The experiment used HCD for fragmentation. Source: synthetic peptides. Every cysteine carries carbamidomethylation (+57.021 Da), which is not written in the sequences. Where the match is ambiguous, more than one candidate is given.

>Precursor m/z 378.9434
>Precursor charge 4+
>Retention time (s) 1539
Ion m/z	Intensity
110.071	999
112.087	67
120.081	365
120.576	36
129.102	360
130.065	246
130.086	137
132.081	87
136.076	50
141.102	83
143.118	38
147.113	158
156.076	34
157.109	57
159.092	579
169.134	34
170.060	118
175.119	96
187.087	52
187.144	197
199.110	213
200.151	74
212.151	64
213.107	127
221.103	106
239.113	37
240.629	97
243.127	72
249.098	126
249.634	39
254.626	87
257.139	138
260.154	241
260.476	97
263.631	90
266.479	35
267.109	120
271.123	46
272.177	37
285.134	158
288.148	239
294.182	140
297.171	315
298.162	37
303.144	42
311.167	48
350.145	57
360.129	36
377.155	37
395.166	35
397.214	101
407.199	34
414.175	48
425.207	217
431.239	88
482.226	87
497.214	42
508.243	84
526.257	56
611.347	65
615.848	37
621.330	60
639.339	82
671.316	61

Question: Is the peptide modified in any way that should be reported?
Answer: The answer is no.

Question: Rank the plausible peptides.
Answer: RMHTLWQEHFK
Posterior probability: 0.99
Other candidates: none found

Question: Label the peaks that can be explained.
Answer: 110.071 immonium H, 112.087 immonium R-NH3, 120.081 immonium F, 129.102 y1-H2O, 130.086 y1-NH3, 147.113 y1, 159.092 immonium W, 213.107 b3^2+, 221.103 int. HT-H2O, 239.113 int. HT, 249.098 int. EH-H2O, 254.626 b4-H2O^2+, 257.139 int. HF-CO, 260.154 a2, 263.631 b4^2+, 267.109 int. EH, 271.123 b2-NH3, 285.134 int. HF, 288.148 b2, 294.182 y2, 311.167 b5-H2O^2+, 377.155 int. QEH-H2O, 395.166 int. QEH, 397.214 a3, 407.199 b9^3+, 414.175 int. EHF, 425.207 b3, 431.239 y3, 508.243 b4-H2O, 526.257 b4, 611.347 a5, 621.330 b5-H2O, 639.339 b5, 671.316 y5-NH3

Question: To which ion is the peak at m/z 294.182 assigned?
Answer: The signal at m/z 294.182 corresponds to y2, namely the last 2 residues (FK), charge 1+.